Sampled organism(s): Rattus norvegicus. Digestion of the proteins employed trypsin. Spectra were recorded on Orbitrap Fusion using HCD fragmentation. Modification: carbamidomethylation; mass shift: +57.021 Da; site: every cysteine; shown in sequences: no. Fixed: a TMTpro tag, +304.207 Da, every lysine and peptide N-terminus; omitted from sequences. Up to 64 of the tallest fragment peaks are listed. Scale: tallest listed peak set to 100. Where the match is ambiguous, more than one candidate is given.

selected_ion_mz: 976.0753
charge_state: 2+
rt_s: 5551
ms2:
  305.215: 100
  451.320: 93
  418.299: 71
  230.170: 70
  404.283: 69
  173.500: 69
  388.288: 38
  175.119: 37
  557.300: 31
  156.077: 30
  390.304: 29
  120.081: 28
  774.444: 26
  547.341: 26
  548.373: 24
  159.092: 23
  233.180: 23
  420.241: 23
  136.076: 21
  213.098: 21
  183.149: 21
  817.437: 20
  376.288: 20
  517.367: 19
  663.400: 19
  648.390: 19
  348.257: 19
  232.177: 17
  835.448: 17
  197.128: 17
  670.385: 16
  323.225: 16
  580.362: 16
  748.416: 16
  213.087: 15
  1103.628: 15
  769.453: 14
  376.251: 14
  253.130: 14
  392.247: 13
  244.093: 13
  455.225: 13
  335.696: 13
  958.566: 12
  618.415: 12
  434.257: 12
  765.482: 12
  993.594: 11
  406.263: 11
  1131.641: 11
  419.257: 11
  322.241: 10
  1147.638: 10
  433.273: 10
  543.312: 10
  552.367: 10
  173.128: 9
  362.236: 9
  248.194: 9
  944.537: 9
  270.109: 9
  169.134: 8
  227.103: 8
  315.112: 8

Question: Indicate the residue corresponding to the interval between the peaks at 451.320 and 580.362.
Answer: A difference of 129.042 is observed; it matches glutamate (E), residue mass 129.043.

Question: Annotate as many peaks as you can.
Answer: 120.081 is imm. F | 305.215 is whole tag | 376.288 is a1 | 404.283 is b1 | 451.320 is y1 | 517.367 is b2 | 580.362 is y2 | 618.415 is b3 | 765.482 is b4 | 774.444 is y4 | 958.566 is y6 | 993.594 is b6

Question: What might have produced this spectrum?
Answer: VITFIDLAGHEK
Estimated probability: 99%

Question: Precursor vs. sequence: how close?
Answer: The computed m/z is 976.0790; the error is therefore -3.8 ppm.

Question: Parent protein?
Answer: GTP-binding protein 1 (Gtpbp1, D2XV59), residues 247 to 258.

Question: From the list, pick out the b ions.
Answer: b1, b2, b3, b4 and b6.

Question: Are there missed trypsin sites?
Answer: No missed cleavages.